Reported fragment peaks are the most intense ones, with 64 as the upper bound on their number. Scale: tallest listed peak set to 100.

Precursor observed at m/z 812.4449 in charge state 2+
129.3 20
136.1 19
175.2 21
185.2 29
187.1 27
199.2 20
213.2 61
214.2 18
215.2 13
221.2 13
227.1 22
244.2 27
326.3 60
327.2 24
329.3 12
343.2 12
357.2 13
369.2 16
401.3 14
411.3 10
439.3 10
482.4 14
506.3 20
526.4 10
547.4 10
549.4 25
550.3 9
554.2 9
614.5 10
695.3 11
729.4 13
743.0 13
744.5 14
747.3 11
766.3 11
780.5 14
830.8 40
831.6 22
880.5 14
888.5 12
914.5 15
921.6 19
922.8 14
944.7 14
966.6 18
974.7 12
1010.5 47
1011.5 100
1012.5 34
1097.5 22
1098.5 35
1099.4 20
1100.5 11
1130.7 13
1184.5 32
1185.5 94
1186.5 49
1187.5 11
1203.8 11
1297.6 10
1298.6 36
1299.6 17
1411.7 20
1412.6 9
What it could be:
- VLLLSSPGLEEFYR as its M+1 isotope (90%)
Mods: none
Matched intensity: 26%
Measured neutral mass: 1622.875 Da (M+1 peak)
Order not fixed by the main ion series: V1-L2, P7-L9, E10-Y13
Matched peaks: 136.1 (imm. Y), 175.2 (y1), 185.2 (a2), 213.2 (b2), 326.3 (b3), 411.3 (a4), 439.3 (b4), 526.4 (b5), 549.4 (y9^2), 880.5 (b9), 1010.5 (y8), 1097.5 (y9), 1184.5 (y10), 1297.6 (y11)

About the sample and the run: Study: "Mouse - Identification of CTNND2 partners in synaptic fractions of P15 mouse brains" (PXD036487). The biological source of the sample is Mus musculus. Experimental condition: strain: Swiss; material: brain synaptic membrane fraction; time: postnatal day 15. Digestion of the proteins employed trypsin. Acquisition details: instrument Orbitrap Fusion, fragmentation HCD. Fragment m/z values are accurate only to about 0.5.